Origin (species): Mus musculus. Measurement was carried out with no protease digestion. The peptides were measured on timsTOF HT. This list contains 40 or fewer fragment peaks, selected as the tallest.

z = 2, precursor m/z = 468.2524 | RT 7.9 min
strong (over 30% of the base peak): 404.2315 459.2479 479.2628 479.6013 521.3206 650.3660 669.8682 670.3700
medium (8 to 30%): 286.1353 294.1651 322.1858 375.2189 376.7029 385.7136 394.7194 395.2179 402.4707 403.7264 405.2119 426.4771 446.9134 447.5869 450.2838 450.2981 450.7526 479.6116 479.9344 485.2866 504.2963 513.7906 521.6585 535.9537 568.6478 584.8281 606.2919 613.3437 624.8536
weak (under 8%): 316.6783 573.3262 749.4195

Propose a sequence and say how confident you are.
EGVEAKRF
How sure: confident

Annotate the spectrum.
y(2)	322.1858
y(3)	450.2838
y(4)	521.3206
y(5)	650.3660
y(6)	749.4195
y(6)^2	375.2189
y(7)^2	403.7264
b(3)	286.1353
b(7)^2	385.7136
y(4)-NH3	504.2963
y(5)-H2O^2	316.6783
y(7)-H2O^2	394.7194
y(7)-NH3^2	395.2179
b(7)-H2O^2	376.7029
precursor-H2O^2	459.2479
internal EAKR	485.2866